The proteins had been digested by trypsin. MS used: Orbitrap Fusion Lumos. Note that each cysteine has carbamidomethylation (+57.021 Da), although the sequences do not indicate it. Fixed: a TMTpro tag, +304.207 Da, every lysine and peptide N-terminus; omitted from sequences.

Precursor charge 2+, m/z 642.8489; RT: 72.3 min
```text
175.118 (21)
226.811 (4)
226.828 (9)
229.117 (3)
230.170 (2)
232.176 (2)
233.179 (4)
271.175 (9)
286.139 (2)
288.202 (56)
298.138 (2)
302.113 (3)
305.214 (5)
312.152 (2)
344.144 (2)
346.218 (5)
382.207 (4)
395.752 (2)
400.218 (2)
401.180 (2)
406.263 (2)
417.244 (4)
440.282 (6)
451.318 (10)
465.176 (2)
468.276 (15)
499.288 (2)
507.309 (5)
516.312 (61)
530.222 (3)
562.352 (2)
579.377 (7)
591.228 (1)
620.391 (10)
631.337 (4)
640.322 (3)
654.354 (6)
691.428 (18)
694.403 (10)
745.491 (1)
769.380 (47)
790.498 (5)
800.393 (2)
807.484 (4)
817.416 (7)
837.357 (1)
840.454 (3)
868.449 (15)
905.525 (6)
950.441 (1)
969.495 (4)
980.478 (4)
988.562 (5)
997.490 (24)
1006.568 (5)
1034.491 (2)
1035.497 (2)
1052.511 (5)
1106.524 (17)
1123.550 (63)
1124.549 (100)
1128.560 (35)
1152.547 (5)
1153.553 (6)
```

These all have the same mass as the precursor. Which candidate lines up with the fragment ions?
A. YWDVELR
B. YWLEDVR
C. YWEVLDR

A

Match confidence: secure, 99%
Fragment matches: y1 = 175.118, y2 = 288.202, y3 = 417.244, y4 = 516.312, y5 = 631.337, y6 = 817.416, b1 = 468.276, b2 = 654.354, b3 = 769.380, b4 = 868.449, b5 = 997.490, y2-NH3 = 271.175, y3-NH3 = 400.218, y4-NH3 = 499.288, y6-NH3 = 800.393, a1 = 440.282, a4 = 840.454, a5 = 969.495, internal VE = 229.117, internal WD = 302.113, internal DVE = 344.144, internal WDV = 401.180, internal WDVE = 530.222, intact tag = 305.214